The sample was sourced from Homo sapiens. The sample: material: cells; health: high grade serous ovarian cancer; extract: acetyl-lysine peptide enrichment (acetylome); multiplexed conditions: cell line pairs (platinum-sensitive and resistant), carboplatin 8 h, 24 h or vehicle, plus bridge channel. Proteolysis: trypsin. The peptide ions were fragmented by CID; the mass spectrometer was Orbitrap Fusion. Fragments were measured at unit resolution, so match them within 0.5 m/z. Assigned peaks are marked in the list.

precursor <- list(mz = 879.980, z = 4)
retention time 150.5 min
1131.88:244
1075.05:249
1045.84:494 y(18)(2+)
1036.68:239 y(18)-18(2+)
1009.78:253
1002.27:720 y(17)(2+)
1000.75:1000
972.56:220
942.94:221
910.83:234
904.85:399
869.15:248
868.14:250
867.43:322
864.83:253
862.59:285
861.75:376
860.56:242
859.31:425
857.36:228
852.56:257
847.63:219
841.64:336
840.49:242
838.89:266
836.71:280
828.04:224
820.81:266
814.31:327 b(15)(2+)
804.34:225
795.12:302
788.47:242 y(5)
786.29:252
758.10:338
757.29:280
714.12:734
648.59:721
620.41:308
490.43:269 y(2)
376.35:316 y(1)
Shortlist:
1. (tmt)-TVPPAVTGITFLSGGQSEEEASINLNAINK(tmt) at M+1 (50%)
Neutral mass: 3515.891 Da (M+1 peak)